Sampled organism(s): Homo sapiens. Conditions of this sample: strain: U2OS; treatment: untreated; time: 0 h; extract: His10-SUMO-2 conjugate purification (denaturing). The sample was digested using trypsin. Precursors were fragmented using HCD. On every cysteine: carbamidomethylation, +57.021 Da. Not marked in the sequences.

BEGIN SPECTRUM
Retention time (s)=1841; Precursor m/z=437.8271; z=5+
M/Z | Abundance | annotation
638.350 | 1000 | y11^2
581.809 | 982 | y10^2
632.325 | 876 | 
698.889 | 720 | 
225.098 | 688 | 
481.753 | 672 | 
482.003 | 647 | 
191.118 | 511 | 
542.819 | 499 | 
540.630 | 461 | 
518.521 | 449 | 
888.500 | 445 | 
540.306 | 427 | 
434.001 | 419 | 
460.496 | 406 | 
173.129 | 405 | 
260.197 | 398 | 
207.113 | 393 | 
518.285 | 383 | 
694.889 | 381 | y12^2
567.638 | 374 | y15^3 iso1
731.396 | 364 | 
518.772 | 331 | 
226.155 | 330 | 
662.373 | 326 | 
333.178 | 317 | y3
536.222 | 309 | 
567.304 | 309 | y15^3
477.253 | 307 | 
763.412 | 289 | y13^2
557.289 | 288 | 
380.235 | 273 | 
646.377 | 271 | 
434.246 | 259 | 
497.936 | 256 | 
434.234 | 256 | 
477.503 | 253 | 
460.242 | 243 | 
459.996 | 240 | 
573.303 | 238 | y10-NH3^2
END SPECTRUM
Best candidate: (carb)-AFSHSSHLIGHQRIHTGEK (confidence 90%)
Theoretical neutral mass: 2184.0937 Da | Error: +2.5 ppm | Explained intensity: 23% | Protein: Zinc finger protein with KRAB and SCAN domains 8 (ZKSCAN8, Q15776) | Protein's organism: Homo sapiens | Residues the ladder does not order: A1-H4, G10-T16, G17-K19